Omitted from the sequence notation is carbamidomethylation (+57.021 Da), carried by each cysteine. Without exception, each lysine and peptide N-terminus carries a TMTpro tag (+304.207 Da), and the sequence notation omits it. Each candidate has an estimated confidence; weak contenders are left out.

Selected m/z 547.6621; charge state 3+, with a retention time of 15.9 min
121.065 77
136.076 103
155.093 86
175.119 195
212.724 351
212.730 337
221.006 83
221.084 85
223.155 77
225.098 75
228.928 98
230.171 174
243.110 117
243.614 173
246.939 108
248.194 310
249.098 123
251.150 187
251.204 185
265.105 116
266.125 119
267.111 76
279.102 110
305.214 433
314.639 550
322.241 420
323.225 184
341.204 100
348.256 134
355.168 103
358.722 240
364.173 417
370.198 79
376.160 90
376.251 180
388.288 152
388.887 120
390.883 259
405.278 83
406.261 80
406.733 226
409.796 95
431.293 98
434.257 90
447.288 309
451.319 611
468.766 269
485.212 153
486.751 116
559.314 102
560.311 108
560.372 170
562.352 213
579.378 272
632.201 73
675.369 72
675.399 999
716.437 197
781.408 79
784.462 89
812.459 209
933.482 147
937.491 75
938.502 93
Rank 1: AAIDHLHQK 99%
Modifications: only the fixed ones
Theoretical neutral mass: 1639.9655 Da
Intensity explained: 36%
Backbone bonds with an ion: 8 of 8
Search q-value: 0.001
Source protein: Transmembrane and coiled-coil domain family 2 (Tmcc2, D3ZE26)
Residues: 284-292
Protein's organism: Rattus norvegicus
Measured neutral mass: 1639.964 Da
Assigned peaks:
* 305.21 = cleaved tag
* 348.26 = a1
* 358.72 = y3^2
* 376.25 = b1
* 406.73 = b5^2
* 447.29 = b2
* 451.32 = y1
* 560.37 = b3
* 562.35 = y2-17
* 579.38 = y2
* 675.40 = b4
* 716.44 = y3
* 784.46 = a5
* 812.46 = b5

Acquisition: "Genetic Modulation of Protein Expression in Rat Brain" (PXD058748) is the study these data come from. Taxon: Rattus norvegicus. Recorded for this sample: material: whole brain. Proteolysis was carried out with trypsin. Acquired on Orbitrap Fusion with HCD.